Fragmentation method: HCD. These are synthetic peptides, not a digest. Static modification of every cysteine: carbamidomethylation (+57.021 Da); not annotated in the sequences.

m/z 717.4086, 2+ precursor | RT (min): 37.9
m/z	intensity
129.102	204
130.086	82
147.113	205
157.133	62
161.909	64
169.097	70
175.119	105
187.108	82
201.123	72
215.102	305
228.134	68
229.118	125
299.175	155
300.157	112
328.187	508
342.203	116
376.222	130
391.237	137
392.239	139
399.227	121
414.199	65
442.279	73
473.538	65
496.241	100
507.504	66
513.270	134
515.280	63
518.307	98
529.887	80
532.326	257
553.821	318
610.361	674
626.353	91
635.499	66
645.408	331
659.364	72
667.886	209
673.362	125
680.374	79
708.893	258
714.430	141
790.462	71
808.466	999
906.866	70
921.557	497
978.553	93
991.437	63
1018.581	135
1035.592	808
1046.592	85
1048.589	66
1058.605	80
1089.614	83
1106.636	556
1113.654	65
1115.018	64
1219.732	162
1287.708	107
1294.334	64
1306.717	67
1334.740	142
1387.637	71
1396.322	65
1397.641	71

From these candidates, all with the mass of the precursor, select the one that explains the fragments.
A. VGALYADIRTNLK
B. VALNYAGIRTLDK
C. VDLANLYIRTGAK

The answer is VDLANLYIRTGAK, option C. In terms of matched b and y ions, the counts are 5 for A, 4 for B and 21 for C.

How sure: 99%
Peak labels: 129.10 y1-H2O, 130.09 y1-NH3, 147.11 y1, 187.11 a2, 201.12 y2-NH3, 215.10 b2, 228.13 internal NL, 229.12 internal DL, 300.16 internal DLA, 328.19 b3, 376.22 y4, 399.23 b4, 414.20 internal DLAN, 496.24 b5-NH3, 513.27 b5, 518.31 y9²⁺, 532.33 y5, 553.82 y10²⁺, 610.36 y11²⁺, 626.35 b6, 645.41 y6, 659.36 y12-NH3²⁺, 667.89 y12²⁺, 708.89 precursor-NH3²⁺, 790.46 y7-H2O, 808.47 y7, 921.56 y8, 1018.58 y9-NH3, 1035.59 y9, 1058.61 b9, 1089.61 y10-NH3, 1106.64 y10, 1219.73 y11, 1287.71 b12, 1334.74 y12